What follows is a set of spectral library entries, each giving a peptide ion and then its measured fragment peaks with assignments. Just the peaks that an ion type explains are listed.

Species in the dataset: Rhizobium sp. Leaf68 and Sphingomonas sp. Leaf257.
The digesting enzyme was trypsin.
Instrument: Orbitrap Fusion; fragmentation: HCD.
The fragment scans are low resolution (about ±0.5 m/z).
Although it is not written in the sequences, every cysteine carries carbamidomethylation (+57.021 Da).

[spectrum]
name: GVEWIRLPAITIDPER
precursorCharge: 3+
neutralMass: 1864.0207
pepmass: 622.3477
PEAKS
(129.1 | 0.69) [a2]; (157.1 | 0.34) [b2]; (159.1 | 0.30) [imm(W)]
(175.1 | 0.39) [y1]; (201.1 | 0.20) [y3++]; (401.2 | 1.00) [y3]
(402.2 | 0.15) [y3 isotope]; (499.2 | 0.15) [y4-NH3]; (506.3 | 0.17) [y9++]
(516.3 | 0.37) [y4]; (568.3 | 0.14) [b10++]; (585.4 | 0.14) [b5]
(629.2 | 0.22) [y5]; (640.7 | 0.17) [y11++]; (697.5 | 0.31) [y12++]
(730.4 | 0.35) [y6]; (781.7 | 0.15) [b14++ or y13-H2O++]; (790.7 | 0.52) [y13++]
(846.1 | 0.21) [b15++ or y14-H2O++]; (855.2 | 0.40) [y14++]; (1022.6 | 0.18) [b9]
Estimated confidence: 0.99

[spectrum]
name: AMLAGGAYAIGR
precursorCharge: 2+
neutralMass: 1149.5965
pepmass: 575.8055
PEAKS
(157.1 | 0.11) [y1-H2O]; (175.1 | 0.46) [y1 or a2]; (185.2 | 0.13) [b2-H2O]
(203.1 | 0.60) [b2]; (232.2 | 0.08) [y2]; (316.2 | 0.28) [b3]
(345.2 | 0.05) [y3]; (416.3 | 0.11) [y4]; (566.8 | 0.07) [parent-H2O++]
(579.4 | 0.20) [y5]; (650.4 | 0.10) [y6]; (707.4 | 0.22) [y7]
(708.4 | 0.06) [y7 isotope]; (764.4 | 1.00) [y8]; (765.4 | 0.17) [y8 isotope]
(835.5 | 0.73) [y9]; (836.5 | 0.16) [y9 isotope]; (948.6 | 0.21) [y10]
Estimated confidence: 0.99

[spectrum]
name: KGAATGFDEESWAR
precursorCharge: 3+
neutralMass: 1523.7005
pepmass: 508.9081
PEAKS
(120.2 | 0.75) [imm(F)]; (129.1 | 0.16) [b3++]; (159.0 | 0.28) [imm(W)]
(175.1 | 0.32) [y1]; (229.2 | 0.10) [a3 or y2-NH3]; (246.2 | 0.42) [y2]
(328.3 | 0.15) [b4]; (415.2 | 0.09) [y3-NH3]; (429.3 | 0.11) [b5]
(432.3 | 0.42) [y3]; (433.2 | 0.10) [y3 isotope]; (468.3 | 0.15) [b6-H2O]
(486.3 | 0.44) [b6]; (487.3 | 0.11) [b6 isotope]; (519.3 | 1.00) [y4]
(630.3 | 0.15) [y5-H2O]; (631.3 | 0.25) [y5-NH3 or b12-H2O++]; (633.3 | 0.31) [b7]
(648.4 | 0.48) [y5]; (748.3 | 0.43) [b8]; (749.3 | 0.16) [b8 isotope]
(759.4 | 0.10) [y6-H2O]; (777.3 | 0.17) [y6]; (778.4 | 0.09) [y6 isotope]
(877.4 | 0.23) [b9]; (878.4 | 0.10) [b9 isotope]; (892.4 | 0.15) [y7]
Estimated confidence: 0.99

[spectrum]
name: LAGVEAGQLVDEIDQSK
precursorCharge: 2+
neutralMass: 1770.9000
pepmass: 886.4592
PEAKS
(157.1 | 0.78) [a2]; (185.1 | 0.52) [b2]; (242.2 | 1.00) [b3]
(341.2 | 0.27) [b4]; (362.2 | 0.45) [y3]; (477.3 | 0.45) [y4]
(590.3 | 0.55) [y5]; (709.3 | 0.28) [b8-NH3]; (726.3 | 0.29) [b8]
(834.4 | 0.46) [y7]; (933.4 | 0.60) [y8]; (938.5 | 0.29) [b10]
Estimated confidence: 0.99

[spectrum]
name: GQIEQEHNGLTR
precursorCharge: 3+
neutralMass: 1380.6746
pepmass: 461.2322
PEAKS
(110.3 | 0.11) [imm(H)]; (158.1 | 0.08) [a2 or y1-NH3]; (169.1 | 0.73) [b2-NH3]
(175.2 | 0.20) [y1]; (186.1 | 1.00) [b2]; (258.2 | 0.15) [y2-H2O]
(276.2 | 0.19) [y2]; (349.4 | 0.52) [y6++]; (371.3 | 0.09) [y3-H2O]
(389.3 | 0.07) [y3]; (404.9 | 0.23) [y7-H2O++]; (413.8 | 0.12) [y7++]
(446.3 | 0.49) [y4]; (447.3 | 0.07) [y4 isotope]; (468.7 | 0.42) [b8++]
(478.0 | 0.24) [y8++]; (542.4 | 0.52) [y9++]; (560.4 | 0.81) [y5]
(561.3 | 0.17) [y5 isotope]; (599.0 | 0.70) [y10++]; (680.4 | 0.06) [y6-NH3]
(697.4 | 0.74) [y6]; (698.4 | 0.15) [y6 isotope]; (808.4 | 0.09) [y7-H2O]
(826.5 | 0.47) [y7]; (827.4 | 0.09) [y7 isotope]; (954.5 | 0.23) [y8]
(955.5 | 0.06) [y8 isotope]
Estimated confidence: 0.99